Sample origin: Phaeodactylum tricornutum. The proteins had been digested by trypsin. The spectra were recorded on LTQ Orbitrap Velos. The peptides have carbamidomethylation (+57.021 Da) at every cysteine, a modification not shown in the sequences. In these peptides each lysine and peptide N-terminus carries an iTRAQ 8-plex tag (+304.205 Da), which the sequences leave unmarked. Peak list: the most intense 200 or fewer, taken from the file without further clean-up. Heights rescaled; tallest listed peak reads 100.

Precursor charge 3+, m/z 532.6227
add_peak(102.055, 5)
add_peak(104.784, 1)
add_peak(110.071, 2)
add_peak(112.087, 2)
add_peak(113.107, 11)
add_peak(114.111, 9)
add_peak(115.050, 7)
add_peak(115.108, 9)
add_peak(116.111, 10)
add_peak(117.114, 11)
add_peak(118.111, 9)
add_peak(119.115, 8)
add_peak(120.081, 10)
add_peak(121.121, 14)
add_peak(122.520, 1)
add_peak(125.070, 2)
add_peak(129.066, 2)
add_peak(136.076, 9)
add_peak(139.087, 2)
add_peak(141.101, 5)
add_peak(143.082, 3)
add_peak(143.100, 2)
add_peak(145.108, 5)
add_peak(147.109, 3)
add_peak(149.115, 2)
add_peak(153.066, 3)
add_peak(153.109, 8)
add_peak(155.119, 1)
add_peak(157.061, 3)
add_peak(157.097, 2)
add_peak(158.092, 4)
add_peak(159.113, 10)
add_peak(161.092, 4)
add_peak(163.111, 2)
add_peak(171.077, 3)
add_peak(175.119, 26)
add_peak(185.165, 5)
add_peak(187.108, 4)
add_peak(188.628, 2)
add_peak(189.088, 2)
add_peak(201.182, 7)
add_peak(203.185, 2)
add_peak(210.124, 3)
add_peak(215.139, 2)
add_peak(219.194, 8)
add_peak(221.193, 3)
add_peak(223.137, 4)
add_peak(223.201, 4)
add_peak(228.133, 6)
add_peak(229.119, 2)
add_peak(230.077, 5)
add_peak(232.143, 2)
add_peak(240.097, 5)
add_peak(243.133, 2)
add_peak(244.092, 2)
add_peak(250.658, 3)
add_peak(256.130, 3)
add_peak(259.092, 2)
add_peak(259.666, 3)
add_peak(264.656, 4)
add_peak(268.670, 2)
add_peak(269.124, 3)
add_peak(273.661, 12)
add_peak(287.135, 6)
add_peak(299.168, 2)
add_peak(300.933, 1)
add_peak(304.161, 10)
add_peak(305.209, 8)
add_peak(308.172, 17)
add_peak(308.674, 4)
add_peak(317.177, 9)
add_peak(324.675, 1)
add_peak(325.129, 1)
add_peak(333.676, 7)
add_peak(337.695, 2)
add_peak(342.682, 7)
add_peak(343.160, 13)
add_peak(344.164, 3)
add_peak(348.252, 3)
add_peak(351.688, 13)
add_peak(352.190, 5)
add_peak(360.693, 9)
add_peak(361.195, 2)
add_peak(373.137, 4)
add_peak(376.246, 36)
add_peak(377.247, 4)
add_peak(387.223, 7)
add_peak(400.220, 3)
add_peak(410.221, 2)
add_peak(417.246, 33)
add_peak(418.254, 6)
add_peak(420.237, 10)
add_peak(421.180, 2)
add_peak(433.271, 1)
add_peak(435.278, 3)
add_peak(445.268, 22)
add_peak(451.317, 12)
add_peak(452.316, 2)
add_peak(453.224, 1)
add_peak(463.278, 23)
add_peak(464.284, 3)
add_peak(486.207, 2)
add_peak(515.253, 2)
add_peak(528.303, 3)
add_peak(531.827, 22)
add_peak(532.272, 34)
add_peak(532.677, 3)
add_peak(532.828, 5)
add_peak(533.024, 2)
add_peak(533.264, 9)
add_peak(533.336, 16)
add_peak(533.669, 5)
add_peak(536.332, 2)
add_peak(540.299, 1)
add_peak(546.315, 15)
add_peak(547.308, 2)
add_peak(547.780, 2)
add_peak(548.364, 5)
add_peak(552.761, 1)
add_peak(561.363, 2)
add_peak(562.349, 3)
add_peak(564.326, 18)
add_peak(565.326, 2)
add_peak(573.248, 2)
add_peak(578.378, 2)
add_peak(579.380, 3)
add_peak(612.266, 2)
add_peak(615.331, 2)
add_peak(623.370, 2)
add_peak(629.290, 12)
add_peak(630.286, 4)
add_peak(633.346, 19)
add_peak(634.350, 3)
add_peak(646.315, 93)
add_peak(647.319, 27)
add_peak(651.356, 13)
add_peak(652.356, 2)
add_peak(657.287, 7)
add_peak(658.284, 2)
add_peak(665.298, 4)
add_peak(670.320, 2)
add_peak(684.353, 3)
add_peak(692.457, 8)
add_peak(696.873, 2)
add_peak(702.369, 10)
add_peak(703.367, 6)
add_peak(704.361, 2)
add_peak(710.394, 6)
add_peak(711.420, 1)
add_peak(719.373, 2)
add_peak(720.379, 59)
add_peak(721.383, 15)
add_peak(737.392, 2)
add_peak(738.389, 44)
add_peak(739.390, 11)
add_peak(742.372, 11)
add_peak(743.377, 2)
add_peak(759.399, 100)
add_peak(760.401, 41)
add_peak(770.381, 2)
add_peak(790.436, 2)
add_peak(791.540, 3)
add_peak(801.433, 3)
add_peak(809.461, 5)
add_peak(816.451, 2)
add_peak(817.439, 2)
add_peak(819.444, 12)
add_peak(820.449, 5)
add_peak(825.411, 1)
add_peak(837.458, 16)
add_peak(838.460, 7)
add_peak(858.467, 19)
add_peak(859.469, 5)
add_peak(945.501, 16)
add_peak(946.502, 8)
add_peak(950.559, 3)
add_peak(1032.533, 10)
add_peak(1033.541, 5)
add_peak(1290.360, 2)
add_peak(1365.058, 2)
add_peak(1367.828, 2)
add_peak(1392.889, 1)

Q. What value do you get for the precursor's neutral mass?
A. The neutral mass is 1594.846 Da, from (m/z − 1.00728) × 3.

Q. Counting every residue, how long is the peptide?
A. Residue count: 12.

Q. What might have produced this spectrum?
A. ASTSSVLNDLER
Confidence: near certain, 99%

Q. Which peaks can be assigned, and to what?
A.
- E immonium, 102.055
- R-NH3 immonium, 112.087
- reporter ion, 113.107
- reporter ion, 114.111
- reporter ion, 115.108
- reporter ion, 116.111
- reporter ion, 117.114
- reporter ion, 118.111
- reporter ion, 119.115
- reporter ion, 121.121
- y1-NH3, 158.092
- internal SV-CO, 159.113
- internal ST-CO, 161.092
- internal ST-H2O, 171.077
- y1, 175.119
- internal SV, 187.108
- internal ST, 189.088
- internal LE-CO, 215.139
- internal LN, 228.133
- internal DL, 229.119
- internal ND, 230.077
- internal LE, 243.133
- y2-NH3, 287.135
- y2, 304.161
- internal LND, 343.160
- internal LND isotope, 344.164
- a1, 348.252
- b1, 376.246
- b1 isotope, 377.247
- internal SSVL, 387.223
- y3-NH3, 400.220
- y3, 417.246
- b2-H2O, 445.268
- b2, 463.278
- b2 isotope, 464.284
- y4-NH3, 515.253
- a3, 536.332
- b3-H2O, 546.315
- b3, 564.326
- b3 isotope, 565.326
- a4, 623.370
- y5-NH3, 629.290
- b4-H2O, 633.346
- b4-H2O isotope, 634.350
- y5, 646.315
- y5 isotope, 647.319
- b4, 651.356
- b4 isotope, 652.356
- a5, 710.394
- b5-H2O, 720.379
- b5-H2O isotope, 721.383
- b5, 738.389
- b5 isotope, 739.390
- y6-NH3, 742.372
- y6-NH3 isotope, 743.377
- y6, 759.399
- y6 isotope, 760.401
- a6, 809.461
- b6-H2O, 819.444
- b6-H2O isotope, 820.449
- b6, 837.458
- b6 isotope, 838.460
- y7, 858.467
- y7 isotope, 859.469
- y8, 945.501
- y8 isotope, 946.502
- y9, 1032.533
- y9 isotope, 1033.541

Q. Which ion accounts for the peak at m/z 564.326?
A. You are looking at b3 at m/z 564.326, which corresponds to the first 3 residues (AST), charge 1+.

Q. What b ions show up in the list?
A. b1, b2, b3, b4, b5 and b6.

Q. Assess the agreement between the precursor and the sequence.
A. Since the calculated m/z is 532.6229, the error works out to -0.4 ppm.